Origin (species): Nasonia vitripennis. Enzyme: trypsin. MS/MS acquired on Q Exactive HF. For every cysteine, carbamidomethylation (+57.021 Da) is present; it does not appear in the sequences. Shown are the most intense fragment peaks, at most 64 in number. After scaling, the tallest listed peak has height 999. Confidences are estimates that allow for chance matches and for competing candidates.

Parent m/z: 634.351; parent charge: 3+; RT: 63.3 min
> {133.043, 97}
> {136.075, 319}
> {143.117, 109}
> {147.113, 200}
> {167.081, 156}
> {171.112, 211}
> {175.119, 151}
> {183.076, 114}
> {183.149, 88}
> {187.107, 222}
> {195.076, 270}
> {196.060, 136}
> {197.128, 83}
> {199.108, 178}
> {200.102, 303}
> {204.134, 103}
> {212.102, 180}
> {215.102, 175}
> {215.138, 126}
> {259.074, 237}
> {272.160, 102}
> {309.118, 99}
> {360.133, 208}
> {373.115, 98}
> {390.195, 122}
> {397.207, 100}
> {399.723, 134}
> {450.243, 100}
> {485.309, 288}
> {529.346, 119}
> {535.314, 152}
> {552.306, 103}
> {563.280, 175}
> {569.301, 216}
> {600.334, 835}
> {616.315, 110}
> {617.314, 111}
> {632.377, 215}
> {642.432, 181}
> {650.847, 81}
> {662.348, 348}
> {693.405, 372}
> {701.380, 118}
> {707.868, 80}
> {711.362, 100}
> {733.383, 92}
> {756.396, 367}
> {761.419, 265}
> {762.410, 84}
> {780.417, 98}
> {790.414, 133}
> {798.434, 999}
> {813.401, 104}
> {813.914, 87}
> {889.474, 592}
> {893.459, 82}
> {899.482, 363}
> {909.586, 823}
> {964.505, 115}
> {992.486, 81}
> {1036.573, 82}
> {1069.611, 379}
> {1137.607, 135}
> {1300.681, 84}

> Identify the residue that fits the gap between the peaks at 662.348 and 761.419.
The observed gap, 99.071, agrees with the residue mass of valine (V), 99.068.

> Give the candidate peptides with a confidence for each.
#1 DGKYVVVAGITPTPLGEGK (confidence 99%)

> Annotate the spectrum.
136.075 [immonium Y], 147.113 [y1], 187.107 [y2-NH3], 204.134 [y2], 272.160 [int(GIT)], 390.195 [y4], 397.207 [int(TPTP)], 399.723 [y8^2+], 450.243 [y9^2+], 552.306 [b11^2+], 563.280 [b5], 600.334 [y6], 662.348 [b6], 701.380 [y7], 761.419 [b7], 780.417 [y8-H2O], 798.434 [y8], 889.474 [b9], 899.482 [y9]
Likely interfering peptide: AQCPAVIGLAIR [z=2] - 175.119 [y1], 200.102 [b2], 360.133 [b3], 529.346 [y5], 642.432 [y6], 909.586 [y9], 1069.611 [y10]